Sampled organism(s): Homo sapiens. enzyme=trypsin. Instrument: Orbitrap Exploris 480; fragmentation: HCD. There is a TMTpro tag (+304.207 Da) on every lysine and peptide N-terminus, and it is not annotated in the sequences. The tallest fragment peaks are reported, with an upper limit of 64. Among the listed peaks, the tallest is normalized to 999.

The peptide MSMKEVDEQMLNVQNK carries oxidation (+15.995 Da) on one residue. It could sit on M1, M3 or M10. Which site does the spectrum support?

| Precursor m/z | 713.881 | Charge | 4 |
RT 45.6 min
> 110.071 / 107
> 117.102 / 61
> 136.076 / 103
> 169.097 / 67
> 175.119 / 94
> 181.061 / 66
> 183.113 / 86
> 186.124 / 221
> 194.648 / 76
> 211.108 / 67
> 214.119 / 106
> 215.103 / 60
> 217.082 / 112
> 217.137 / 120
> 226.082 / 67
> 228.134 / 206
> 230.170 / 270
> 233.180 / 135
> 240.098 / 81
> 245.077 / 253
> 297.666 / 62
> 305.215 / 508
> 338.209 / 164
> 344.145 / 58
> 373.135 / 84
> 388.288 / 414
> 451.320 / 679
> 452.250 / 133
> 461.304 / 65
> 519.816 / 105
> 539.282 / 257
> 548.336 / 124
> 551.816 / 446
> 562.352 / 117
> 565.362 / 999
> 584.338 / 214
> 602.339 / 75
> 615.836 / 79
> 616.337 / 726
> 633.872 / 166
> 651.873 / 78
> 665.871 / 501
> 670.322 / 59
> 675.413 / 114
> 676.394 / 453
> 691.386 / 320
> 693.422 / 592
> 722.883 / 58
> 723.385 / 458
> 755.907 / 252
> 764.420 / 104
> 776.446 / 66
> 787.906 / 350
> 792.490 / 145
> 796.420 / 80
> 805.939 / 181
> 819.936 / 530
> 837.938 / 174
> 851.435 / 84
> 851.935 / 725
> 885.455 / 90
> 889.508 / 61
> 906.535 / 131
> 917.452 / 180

Site = M1; peptide = M(ox)SMKEVDEQMLNVQNK. Ion evidence (b1 at 452.250 and b2 at 539.282) fits M1, not M3. For b5 2+ at 616.337, b6 2+ at 665.871 and b9 2+ at 851.935, M1 gives a match and placement on M10 gives none.

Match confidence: 0.99
Identified fragments: 186.124 -> int NV-CO; 214.119 -> int NV; 215.103 -> int VD; 217.082 -> int DE-CO; 228.134 -> int LN; 245.077 -> int DE; 305.215 -> intact tag; 344.145 -> int EVD; 373.135 -> int DEQ; 451.320 -> y1; 452.250 -> b1; 539.282 -> b2; 548.336 -> y2-NH3; 551.816 -> b4 2+; 562.352 -> int KE; 565.362 -> y2; 616.337 -> b5 2+; 665.871 -> b6 2+; 670.322 -> b3; 675.413 -> y3-H2O; 676.394 -> y3-NH3; 693.422 -> y3; 723.385 -> b7 2+; 776.446 -> int KEVD; 787.906 -> b8 2+; 792.490 -> y4; 851.935 -> b9 2+; 889.508 -> y5-NH3; 906.535 -> y5; 917.452 -> b10 2+